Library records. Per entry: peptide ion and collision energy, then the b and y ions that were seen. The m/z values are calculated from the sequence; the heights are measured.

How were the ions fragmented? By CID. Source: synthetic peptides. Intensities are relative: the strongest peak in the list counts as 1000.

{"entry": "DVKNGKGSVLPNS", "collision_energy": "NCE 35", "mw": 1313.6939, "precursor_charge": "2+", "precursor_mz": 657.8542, "data": [[220.093, 20, "y2"], [317.146, 560, "y3"], [343.198, 20, "b3"], [430.230, 160, "y4"], [457.241, 50, "b4"], [499.785, 20, "b10^2+"], [514.262, 10, "b5"], [529.298, 20, "y5"], [548.311, 50, "b11^2+"], [550.807, 330, "y11^2+"], [600.341, 310, "y12^2+"], [605.333, 330, "b12^2+"], [616.330, 30, "y6"], [642.357, 80, "b6"], [673.352, 30, "y7"], [699.378, 20, "b7"], [786.410, 40, "b8"], [801.446, 30, "y8"], [858.468, 90, "y9"], [885.479, 180, "b9"], [972.511, 220, "y10"], [998.563, 1000, "b10"], [1095.616, 10, "b11"], [1100.606, 30, "y11"]]}

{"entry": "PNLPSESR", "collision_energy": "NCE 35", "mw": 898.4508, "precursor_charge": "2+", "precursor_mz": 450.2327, "data": [[175.119, 10, "y1"], [212.103, 410, "b2"], [262.151, 110, "y2"], [288.143, 30, "y5^2+"], [325.187, 380, "b3"], [344.685, 20, "y6^2+"], [391.194, 10, "y3"], [401.706, 10, "y7^2+"], [422.240, 20, "b4"], [478.226, 50, "y4"], [575.278, 1000, "y5"], [638.314, 50, "b6"], [688.362, 280, "y6"], [802.405, 80, "y7"]]}

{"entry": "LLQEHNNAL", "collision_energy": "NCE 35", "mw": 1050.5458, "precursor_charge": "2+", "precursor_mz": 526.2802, "data": [[203.139, 30, "y2"], [227.175, 60, "b2"], [311.171, 10, "b5^2+"], [355.234, 30, "b3"], [413.196, 110, "y7^2+"], [425.214, 60, "b7^2+"], [431.225, 20, "y4"], [460.733, 1000, "b8^2+"], [469.738, 160, "y8^2+"], [484.277, 30, "b4"], [568.284, 30, "y5"], [621.336, 30, "b5"], [697.326, 50, "y6"], [735.378, 20, "b6"], [825.385, 170, "y7"], [849.421, 70, "b7"], [920.458, 80, "b8"], [938.469, 10, "y8"]]}

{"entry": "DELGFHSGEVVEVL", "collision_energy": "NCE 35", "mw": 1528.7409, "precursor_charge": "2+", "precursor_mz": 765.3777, "data": [[231.170, 30, "y2"], [245.077, 30, "b2"], [358.161, 120, "b3"], [360.213, 30, "y3"], [415.182, 10, "b4"], [459.281, 40, "y4"], [484.756, 10, "y9^2+"], [486.707, 30, "b9^2+"], [536.241, 30, "b10^2+"], [558.350, 20, "y5"], [562.251, 30, "b5"], [585.775, 70, "b11^2+"], [586.801, 60, "y11^2+"], [643.343, 150, "y12^2+"], [650.296, 640, "b12^2+"], [687.392, 190, "y6"], [699.310, 1000, "b6"], [707.864, 480, "y13^2+"], [744.414, 70, "y7"], [831.446, 30, "y8"], [843.363, 20, "b8"], [968.505, 30, "y9"], [972.406, 50, "b9"], [1071.474, 110, "b10"], [1115.573, 20, "y10"], [1170.543, 190, "b11"], [1172.595, 440, "y11"], [1285.679, 20, "y12"], [1299.585, 180, "b12"]]}

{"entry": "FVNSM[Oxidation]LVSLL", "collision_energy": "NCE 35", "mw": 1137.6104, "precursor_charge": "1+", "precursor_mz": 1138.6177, "data": [[544.370, 20, "y5"], [595.254, 30, "b5"], [691.406, 80, "y6"], [708.339, 80, "b6"], [778.438, 50, "y7"], [807.407, 400, "b7"], [892.481, 60, "y8"], [894.439, 130, "b8"], [991.549, 50, "y9"], [1007.523, 1000, "b9"]]}

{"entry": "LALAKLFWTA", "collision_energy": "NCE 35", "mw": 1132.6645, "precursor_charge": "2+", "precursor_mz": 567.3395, "data": [[185.128, 171, "b2"], [191.103, 122, "y2"], [298.213, 146, "b3"], [369.250, 207, "b4"], [377.182, 524, "y3"], [383.218, 61, "y6^2+"], [472.292, 85, "b8^2+"], [475.279, 439, "y8^2+"], [497.345, 207, "b5"], [510.797, 122, "y9^2+"], [522.816, 939, "b9^2+"], [524.250, 281, "y4"], [610.429, 293, "b6"], [637.334, 122, "y5"], [757.497, 1000, "b7"], [765.429, 232, "y6"], [836.466, 402, "y7"], [943.576, 573, "b8"], [949.551, 683, "y8"], [1020.588, 73, "y9"], [1044.624, 12, "b9"]]}

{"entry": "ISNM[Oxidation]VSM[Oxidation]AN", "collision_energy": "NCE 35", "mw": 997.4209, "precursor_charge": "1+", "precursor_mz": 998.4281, "data": [[315.166, 10, "b3"], [351.133, 20, "y3"], [438.165, 50, "y4"], [462.202, 40, "b4"], [537.234, 50, "y5"], [561.270, 170, "b5"], [648.302, 70, "b6"], [684.269, 90, "y6"], [795.338, 320, "b7"], [798.312, 340, "y7"], [866.375, 1000, "b8"], [885.344, 90, "y8"]]}

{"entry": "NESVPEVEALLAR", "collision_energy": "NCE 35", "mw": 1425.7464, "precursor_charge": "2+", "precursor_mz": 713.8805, "data": [[244.093, 60, "b2"], [331.125, 20, "b3"], [359.240, 10, "y3"], [430.193, 60, "b4"], [472.324, 10, "y4"], [499.287, 20, "y9^2+"], [543.361, 10, "y5"], [672.404, 20, "y6"], [997.568, 1000, "y9"], [1096.636, 40, "y10"], [1183.668, 80, "y11"]]}